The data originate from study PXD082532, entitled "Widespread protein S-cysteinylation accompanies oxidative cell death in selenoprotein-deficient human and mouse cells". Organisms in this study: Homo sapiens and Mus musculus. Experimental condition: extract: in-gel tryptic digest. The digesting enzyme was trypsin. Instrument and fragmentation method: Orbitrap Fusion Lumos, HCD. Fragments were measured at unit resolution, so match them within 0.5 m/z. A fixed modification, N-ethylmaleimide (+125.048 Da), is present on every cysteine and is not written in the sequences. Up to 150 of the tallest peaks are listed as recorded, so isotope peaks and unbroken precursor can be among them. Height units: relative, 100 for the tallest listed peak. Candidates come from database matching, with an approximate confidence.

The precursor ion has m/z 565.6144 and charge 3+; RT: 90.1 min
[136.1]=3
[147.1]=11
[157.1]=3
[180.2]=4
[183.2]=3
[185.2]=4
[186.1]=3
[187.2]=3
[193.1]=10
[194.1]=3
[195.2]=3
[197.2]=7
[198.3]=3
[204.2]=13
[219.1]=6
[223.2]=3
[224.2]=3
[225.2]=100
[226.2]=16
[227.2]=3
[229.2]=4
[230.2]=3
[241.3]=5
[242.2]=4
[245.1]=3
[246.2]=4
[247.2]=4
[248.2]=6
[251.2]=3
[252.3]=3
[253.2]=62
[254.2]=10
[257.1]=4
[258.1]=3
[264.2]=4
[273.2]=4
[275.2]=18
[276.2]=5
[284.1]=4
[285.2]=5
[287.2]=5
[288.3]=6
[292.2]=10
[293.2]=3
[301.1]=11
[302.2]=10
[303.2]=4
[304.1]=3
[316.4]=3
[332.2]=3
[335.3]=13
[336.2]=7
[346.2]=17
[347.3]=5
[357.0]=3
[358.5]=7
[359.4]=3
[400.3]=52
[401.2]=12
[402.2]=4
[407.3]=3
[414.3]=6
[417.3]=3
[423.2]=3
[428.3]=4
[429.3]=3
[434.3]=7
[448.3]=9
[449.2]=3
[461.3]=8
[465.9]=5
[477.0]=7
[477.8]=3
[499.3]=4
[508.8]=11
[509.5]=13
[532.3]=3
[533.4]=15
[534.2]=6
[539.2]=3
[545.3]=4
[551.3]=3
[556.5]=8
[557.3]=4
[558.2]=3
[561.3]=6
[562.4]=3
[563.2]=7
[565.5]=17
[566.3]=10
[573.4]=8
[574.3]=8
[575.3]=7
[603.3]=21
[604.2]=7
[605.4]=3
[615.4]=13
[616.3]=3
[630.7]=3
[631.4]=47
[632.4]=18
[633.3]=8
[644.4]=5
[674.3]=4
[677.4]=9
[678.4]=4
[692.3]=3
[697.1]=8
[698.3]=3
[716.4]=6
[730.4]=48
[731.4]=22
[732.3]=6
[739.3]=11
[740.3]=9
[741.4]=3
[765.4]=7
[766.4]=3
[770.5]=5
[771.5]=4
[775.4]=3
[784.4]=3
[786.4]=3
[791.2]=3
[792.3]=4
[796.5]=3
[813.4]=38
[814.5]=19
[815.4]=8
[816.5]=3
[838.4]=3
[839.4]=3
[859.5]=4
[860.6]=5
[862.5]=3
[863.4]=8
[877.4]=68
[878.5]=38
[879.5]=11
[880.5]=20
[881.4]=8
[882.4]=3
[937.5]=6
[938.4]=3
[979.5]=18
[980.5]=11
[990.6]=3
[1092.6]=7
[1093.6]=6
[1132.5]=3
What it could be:
#1 [Acetyl]-LFYHIVDSDEVSTK	85%
PTMs: acetylation on the N-terminus
Formula: C77H115N17O26
Monoisotopic mass: 1693.8199 Da
Precursor error: +0.9 ppm
Assignments: Imm-Y (136.1); y1 (147.1); y2 (248.2); a2 (275.2); y3 (335.3); y4 (434.3); b3-18 (448.3); b3-18 iso1 (449.2); b8^2+ (509.5); y5 (563.2); b4 (603.3); b4 iso1 (604.2); y11^2+ (615.4); b10^2+ (631.4); b5 (716.4); y7 (765.4); y7 iso1 (766.4); y8 (880.5); y8 iso1 (881.4); y9 (979.5); y9 iso1 (980.5); y10 (1092.6); b9 (1132.5)